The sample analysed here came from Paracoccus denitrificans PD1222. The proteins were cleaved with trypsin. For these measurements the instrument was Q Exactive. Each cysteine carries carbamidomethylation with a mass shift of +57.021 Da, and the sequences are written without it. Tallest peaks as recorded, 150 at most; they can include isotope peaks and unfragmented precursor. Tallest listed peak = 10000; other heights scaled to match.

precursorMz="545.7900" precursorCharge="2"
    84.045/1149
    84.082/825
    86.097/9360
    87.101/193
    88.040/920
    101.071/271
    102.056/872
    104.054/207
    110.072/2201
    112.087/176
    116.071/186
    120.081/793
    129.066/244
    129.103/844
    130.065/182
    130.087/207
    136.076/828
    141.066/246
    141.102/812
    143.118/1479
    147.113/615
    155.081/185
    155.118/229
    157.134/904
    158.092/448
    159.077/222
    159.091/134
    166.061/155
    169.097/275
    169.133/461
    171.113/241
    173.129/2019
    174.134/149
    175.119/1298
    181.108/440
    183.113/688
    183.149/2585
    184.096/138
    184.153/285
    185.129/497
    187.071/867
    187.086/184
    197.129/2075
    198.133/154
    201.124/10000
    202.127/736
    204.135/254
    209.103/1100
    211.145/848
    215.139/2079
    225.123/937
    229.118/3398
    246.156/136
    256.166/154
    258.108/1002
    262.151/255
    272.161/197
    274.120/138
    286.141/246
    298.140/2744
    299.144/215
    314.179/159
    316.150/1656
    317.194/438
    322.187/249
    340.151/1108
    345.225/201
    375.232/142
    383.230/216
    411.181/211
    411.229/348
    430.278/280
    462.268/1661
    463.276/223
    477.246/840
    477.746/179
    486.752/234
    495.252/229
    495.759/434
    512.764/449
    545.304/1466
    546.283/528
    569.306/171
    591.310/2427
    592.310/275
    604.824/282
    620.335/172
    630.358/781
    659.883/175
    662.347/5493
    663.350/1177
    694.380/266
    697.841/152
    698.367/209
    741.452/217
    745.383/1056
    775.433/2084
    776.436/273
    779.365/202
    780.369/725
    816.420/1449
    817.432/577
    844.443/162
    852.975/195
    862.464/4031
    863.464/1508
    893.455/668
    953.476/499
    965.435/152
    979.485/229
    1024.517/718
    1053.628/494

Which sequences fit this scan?
  DLSLAESLSR (0.99)

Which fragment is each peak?
Imm-E-H2O = 84.05; Imm-L/I = 86.10; Imm-L/I isotope = 87.10; a1 = 88.04; Imm-E = 102.06; Imm-R-NH3 = 112.09; internal LA-CO = 157.13; y1-NH3 = 158.09; y1 = 175.12; internal LA = 185.13; a2 = 201.12; a2 isotope = 202.13; b2 = 229.12; y2 = 262.15; internal SLA = 272.16; b3-H2O = 298.14; b3-H2O isotope = 299.14; b3 = 316.15; y3 = 375.23; y4 = 462.27; y4 isotope = 463.28; y5 = 591.31; y5 isotope = 592.31; y6 = 662.35; y6 isotope = 663.35; y7 = 775.43; y7 isotope = 776.44; y8 = 862.46; y8 isotope = 863.46
Likely co-fragmented peptide: ELDAAIAHADAEIAAR (3+), giving y2 = 246.16; y3 = 317.19; y4 = 430.28; y6 = 630.36; y7 = 745.38; y8 = 816.42; y9 = 953.48; y10 = 1024.52